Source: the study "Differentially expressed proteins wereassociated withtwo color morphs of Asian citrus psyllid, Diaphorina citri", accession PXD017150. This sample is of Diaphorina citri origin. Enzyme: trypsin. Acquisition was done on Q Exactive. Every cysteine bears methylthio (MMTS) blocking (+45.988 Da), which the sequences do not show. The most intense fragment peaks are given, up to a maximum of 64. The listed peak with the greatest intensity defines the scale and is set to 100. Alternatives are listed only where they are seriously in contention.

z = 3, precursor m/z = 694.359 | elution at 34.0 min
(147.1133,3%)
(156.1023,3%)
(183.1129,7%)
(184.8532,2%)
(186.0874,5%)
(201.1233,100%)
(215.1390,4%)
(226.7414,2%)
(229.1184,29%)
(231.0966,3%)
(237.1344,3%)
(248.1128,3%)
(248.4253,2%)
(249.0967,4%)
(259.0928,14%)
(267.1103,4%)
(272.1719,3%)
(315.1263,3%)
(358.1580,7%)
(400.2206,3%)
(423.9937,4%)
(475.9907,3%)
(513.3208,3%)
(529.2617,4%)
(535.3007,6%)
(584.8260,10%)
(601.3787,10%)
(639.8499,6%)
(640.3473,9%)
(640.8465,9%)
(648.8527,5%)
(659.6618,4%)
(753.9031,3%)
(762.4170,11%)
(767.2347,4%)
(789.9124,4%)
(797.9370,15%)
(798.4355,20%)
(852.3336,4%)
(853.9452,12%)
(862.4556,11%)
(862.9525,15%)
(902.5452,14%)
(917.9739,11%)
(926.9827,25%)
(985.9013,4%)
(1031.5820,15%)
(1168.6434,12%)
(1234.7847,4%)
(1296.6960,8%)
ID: DLEEANIQHESTLANLRK (very strong, 99%)
Modified residues: none | Chemical formula: C87H145N27O32 | Calculated mass: 2080.0549 Da | Matched intensity: 86% | Cleavages seen: 10 of 17 | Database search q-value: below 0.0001
Assignments:
- y1, 147.1133
- y5, 601.3787
- y8, 902.5452
- y9, 1031.5820
- y10, 1168.6434
- y10²⁺, 584.8260
- y11, 1296.6960
- y11²⁺, 648.8527
- y13²⁺, 762.4170
- y14²⁺, 797.9370
- y15²⁺, 862.4556
- y16²⁺, 926.9827
- b2, 229.1184
- b3, 358.1580
- y4-NH3, 513.3208
- y11-H2O²⁺, 639.8499
- y11-NH3²⁺, 640.3473
- y13-NH3²⁺, 753.9031
- y15-NH3²⁺, 853.9452
- y16-H2O²⁺, 917.9739
- a2, 201.1233
- int. AN, 186.0874
- int. TL, 215.1390
- int. EE-CO, 231.0966
- int. HE-H2O, 249.0967
- int. EE, 259.0928
- int. HE, 267.1103
- int. TLAN, 400.2206
- y11-NH3²⁺ M+1, 640.8465
- y14²⁺ M+1, 798.4355
- y15²⁺ M+1, 862.9525